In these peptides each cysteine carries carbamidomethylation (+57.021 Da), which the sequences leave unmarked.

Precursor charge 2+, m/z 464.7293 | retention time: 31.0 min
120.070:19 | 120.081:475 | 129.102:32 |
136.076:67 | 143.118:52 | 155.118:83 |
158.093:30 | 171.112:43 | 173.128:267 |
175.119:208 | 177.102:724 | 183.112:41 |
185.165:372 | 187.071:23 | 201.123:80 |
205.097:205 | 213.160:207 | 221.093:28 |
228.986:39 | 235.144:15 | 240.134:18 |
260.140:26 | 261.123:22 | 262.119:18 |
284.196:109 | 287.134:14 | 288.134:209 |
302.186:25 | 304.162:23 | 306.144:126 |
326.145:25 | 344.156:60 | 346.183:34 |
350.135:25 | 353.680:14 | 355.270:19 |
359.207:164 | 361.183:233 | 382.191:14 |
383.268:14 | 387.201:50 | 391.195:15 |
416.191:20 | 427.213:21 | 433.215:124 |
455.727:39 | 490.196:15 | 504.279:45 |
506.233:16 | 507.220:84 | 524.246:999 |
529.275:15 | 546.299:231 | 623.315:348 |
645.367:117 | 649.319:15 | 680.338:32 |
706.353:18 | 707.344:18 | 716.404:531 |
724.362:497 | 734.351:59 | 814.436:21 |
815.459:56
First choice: GFTVYGER
Probability: 99%
Calculated mass: 927.4450 Da; Mass error: -1.1 ppm; Matched intensity: 65%; Bond coverage: 6 of 7; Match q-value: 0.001; Neutral mass: 927.444 Da
Peak identities: 120.08 [imm(F)], 136.08 [imm(Y)], 158.09 [y1-NH3], 173.13 [internal TV-CO], 175.12 [y1], 177.10 [a2], 183.11 [internal TV-H2O], 187.07 [internal GE], 201.12 [internal TV], 205.10 [b2], 221.09 [internal YG], 287.13 [y2-NH3], 288.13 [b3-H2O], 304.16 [y2], 306.14 [b3], 344.16 [y3-NH3], 350.14 [internal YGE], 353.68 [y6-H2O++], 361.18 [y3], 387.20 [b4-H2O], 427.21 [y7-H2O++], 455.73 [prec-H2O++], 506.23 [y4-H2O], 507.22 [y4-NH3], 524.25 [y4], 623.32 [y5], 706.35 [y6-H2O], 724.36 [y6]

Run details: Digestion was done with trypsin. Instrument used: Orbitrap Exploris 480. Fragmentation used: HCD.